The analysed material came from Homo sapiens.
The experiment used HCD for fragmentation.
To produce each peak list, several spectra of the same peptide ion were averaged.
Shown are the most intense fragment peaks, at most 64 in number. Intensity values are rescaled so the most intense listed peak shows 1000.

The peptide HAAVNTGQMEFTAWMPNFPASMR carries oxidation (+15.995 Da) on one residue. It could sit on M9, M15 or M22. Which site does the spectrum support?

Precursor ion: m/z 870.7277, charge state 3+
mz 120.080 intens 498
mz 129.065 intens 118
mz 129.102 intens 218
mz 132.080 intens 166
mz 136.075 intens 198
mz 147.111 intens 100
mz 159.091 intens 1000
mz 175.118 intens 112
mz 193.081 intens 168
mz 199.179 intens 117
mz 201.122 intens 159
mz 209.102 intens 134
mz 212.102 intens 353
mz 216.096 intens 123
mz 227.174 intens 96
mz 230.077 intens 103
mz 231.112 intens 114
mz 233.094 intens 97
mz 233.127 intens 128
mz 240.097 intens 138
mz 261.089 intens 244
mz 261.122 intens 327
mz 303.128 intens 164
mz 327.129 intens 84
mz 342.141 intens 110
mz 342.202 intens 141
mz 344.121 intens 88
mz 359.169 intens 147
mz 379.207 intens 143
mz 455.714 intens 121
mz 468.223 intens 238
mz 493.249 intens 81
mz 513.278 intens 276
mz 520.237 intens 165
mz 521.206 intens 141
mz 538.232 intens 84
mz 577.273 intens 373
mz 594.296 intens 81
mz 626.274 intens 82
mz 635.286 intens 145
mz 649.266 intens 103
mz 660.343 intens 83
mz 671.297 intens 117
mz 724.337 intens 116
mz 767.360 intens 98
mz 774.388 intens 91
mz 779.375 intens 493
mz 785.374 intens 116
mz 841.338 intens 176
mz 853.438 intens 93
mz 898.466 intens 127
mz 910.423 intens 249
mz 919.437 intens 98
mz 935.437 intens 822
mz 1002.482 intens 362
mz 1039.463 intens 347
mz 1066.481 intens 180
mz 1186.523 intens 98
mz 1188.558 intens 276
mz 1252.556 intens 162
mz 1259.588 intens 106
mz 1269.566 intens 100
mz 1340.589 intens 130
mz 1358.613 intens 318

It is M22, and not M15, that fits y(8)(2+) at 468.223, y(6) at 724.337 and y(8) at 935.437. The assignment to M22 agrees with y(8) at 935.437, b(10) at 1039.463 and b(13) at 1358.613, while the assignment to M9 does not. The position is M22, as in HAAVNTGQMEFTAWMPNFPASM[Oxidation]R.

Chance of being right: 99%
Marked peaks: 159.091 (imm(W)); 935.437 (y(8)); 120.080 (imm(F)); 779.375 (b(8)); 577.273 (y(5)); 1002.482 (y(9)-CH4SO); 212.102 (int. PN); 1039.463 (b(10)); 1358.613 (b(13)); 1188.558 (y(10)-CH4SO); 513.278 (y(5)-CH4SO); 910.423 (b(9)); 261.089 (int. ME); 468.223 (y(8)(2+)); 1066.481 (y(9)); 520.237 (b(10)(2+)); 1252.556 (y(10)); 359.169 (int. TAW); 635.286 (b(12)-H2O(2+)); 379.207 (b(4)); 209.102 (b(2)); 1340.589 (b(13)-H2O); 216.096 (int. NT); 455.714 (b(9)(2+)); 671.297 (b(13)-NH3(2+)); 724.337 (y(6)); 175.118 (y(1)); 1259.588 (y(11)-CH4SO); 1269.566 (b(12)-H2O); 1186.523 (b(11)); 233.094 (int. ME-CO); 774.388 (y(7)-CH4SO); 660.343 (y(6)-CH4SO); 493.249 (b(5)); 594.296 (b(6))